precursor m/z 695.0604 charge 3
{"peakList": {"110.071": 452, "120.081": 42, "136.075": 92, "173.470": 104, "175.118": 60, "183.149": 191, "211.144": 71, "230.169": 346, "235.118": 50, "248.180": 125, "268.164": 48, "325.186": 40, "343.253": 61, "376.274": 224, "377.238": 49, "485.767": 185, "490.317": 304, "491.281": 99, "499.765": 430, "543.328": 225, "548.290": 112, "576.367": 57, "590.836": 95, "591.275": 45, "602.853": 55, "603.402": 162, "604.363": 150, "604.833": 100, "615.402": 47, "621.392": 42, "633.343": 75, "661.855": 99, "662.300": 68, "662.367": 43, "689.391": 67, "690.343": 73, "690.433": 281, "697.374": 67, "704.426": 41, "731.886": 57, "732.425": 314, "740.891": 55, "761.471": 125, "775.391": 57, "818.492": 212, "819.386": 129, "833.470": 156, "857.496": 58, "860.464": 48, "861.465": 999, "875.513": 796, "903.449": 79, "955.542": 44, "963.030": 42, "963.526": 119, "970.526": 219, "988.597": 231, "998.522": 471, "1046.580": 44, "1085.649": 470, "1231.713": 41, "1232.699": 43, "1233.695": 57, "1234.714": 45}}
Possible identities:
1) (tmt)-FNLQEHPLGGASINK(tmt), probability 99%
Modified residues: a TMT 6/10/11-plex tag on the N-terminus and a TMT 6/10/11-plex tag on K15
Elemental formula: C88[13C]8H153N23[15N]2O26
Monoisotopic mass: 2082.1628 Da
Bond coverage: 14 of 14
Source protein: 3-isopropylmalate dehydrogenase (CTHT_0023800, G0S522)
Position in protein: 826-840
Observed mass: 2082.159 Da
Order taken from the database: none
Fragment assignments:
y_1: 376.274
y_2: 490.317
y_3: 603.402
y_4: 690.433
y_5: 761.471
y_6: 818.492
y_7: 875.513
y_8: 988.597
y_9: 1085.649
y_9²⁺: 543.328
b_1: 377.238
b_2: 491.281
b_3: 604.363
b_4: 732.425
b_5: 861.465
b_6: 998.522
b_6²⁺: 499.765
b_7²⁺: 548.290
b_8²⁺: 604.833
b_9²⁺: 633.343
b_10²⁺: 661.855
b_11²⁺: 697.374
b_12²⁺: 740.891
y_7-H2O: 857.496
y_10-H2O²⁺: 602.853
b_12-H2O²⁺: 731.886
a_3: 576.367
a_4: 704.426
a_5: 833.470
a_6: 970.526
precursor-NH3³⁺: 689.391
PL-CO internal: 183.149
PL internal: 211.144
HP internal: 235.118
PLG internal: 268.164
PLGG internal: 325.186
Imm-H: 110.071
Imm-F: 120.081
whole tag: 230.169

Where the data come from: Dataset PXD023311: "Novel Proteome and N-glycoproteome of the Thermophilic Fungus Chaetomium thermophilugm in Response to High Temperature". The sample derives from Thermochaetoides thermophila. Recorded for this sample: strain: CGMCC 3.17990; material: mycelium; medium: CCM medium; time: 3 days growth; temperature: 30, 50 and 55 °C mixed in one TMT set; fraction: 7. Digestion of the proteins employed trypsin. How were the spectra acquired? On Q Exactive Plus, using HCD.